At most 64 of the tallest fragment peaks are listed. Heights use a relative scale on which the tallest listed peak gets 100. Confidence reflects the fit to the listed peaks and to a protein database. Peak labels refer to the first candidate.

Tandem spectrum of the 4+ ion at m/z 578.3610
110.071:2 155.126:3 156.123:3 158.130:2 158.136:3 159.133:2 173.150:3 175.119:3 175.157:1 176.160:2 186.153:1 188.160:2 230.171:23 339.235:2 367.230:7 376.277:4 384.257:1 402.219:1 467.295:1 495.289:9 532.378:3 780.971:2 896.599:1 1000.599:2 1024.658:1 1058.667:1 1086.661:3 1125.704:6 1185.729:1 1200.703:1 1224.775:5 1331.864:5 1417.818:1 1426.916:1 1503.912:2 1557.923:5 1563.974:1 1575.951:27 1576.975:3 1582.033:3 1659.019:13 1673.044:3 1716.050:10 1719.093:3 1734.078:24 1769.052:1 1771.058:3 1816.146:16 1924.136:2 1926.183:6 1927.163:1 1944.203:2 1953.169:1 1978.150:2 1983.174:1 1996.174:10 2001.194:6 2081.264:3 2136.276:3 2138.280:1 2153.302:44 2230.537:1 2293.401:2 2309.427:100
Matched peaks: y1 +K[TMT6plex] at 376.277, y3 +YK[TMT6plex] at 896.599, y4 +Q at 1024.658, y5 +T at 1125.704, y6 +V at 1224.775, y7 +K[TMT6plex] at 1582.033, y8 +H at 1719.093, y9 +P at 1816.146, y10 +Q at 1944.203, b1 +[TMT6plex]-H at 367.230, b2 +Q at 495.289, b5 +PHK[TMT6plex] at 1086.661, b6 +V at 1185.729, y10-H2O at 1926.183, y10-NH3 at 1927.163, a1 at 339.235, a2 at 467.295, a5 at 1058.667, immonium H at 110.071, whole tag at 230.171
Call: [TMT6plex]-HQPHK[TMT6plex]VTQYK[TMT6plex]K[TMT6plex] (firm, 99%)
Precursor error: +0.2 ppm; Matched intensity: 24%; Backbone bonds with an ion: 9 of 10; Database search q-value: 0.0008; Observed mass: 2309.415 Da; Order not fixed by the main ion series: Y9-K10

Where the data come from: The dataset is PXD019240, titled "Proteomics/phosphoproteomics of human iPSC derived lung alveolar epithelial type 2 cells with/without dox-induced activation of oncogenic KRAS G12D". Organism: Homo sapiens. The sample: strain: iPSC line with NKX2-1 GFP and SFTPC tdTomato reporters; material: iPSC-derived alveolar epithelial type 2 cells; genotype: doxycycline-inducible KRAS G12D in AAVS1; extract: whole proteome; tmt mix: doxycycline vs vehicle. Protease used: trypsin. The mass spectrometer used for acquisition was Q Exactive HF-X. Fragment m/z values are singly charged equivalents where a charge could be assigned, and as recorded otherwise.